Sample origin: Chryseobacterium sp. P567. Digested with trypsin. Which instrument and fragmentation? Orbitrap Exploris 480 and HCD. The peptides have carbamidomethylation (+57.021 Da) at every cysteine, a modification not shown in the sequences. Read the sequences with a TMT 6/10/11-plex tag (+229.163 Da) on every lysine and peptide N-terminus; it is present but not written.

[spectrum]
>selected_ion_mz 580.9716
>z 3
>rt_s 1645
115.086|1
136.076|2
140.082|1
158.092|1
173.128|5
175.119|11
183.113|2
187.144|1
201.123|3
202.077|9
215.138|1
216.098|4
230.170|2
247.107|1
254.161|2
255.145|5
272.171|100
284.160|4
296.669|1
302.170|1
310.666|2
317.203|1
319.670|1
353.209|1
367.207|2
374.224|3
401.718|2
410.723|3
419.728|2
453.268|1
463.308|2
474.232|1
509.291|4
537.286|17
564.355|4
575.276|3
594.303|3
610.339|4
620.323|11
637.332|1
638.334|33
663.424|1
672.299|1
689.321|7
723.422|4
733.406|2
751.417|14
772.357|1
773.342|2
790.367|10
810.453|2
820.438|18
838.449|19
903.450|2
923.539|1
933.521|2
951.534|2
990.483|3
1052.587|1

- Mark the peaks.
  {"immonium Y": 136.076, "y1-NH3": 158.092, "int(LS-CO)": 173.128, "y1": 175.119, "int(LS-H2O)": 183.113, "int(TL-CO)": 187.144, "int(LS)": 201.123, "int(TL)": 215.138, "int(TN)": 216.098, "cleaved tag": 230.170, "y2-H2O": 254.161, "y2-NH3": 255.145, "y2": 272.171, "int(TLS-H2O)": 284.160, "int(TLS)": 302.170, "b1": 317.203, "b2": 374.224, "y4": 474.232, "a3": 509.291, "b3": 537.286, "y5": 575.276, "y11-NH3(2+)": 594.303, "a4": 610.339, "b4-H2O": 620.323, "b4": 638.334, "y6-NH3": 672.299, "y6": 689.321, "a5": 723.422, "b5-H2O": 733.406, "b5": 751.417, "y7-H2O": 772.357, "y7-NH3": 773.342, "y7": 790.367, "a6": 810.453, "b6-H2O": 820.438, "b6": 838.449, "y8": 903.450, "a7": 923.539, "b7-H2O": 933.521, "b7": 951.534, "y9": 990.483, "b8": 1052.587}

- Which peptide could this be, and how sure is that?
  * SGYTLSLTNTSDPR - 99%

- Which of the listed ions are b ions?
  b1, b2, b3, b4, b5, b6, b7 and b8.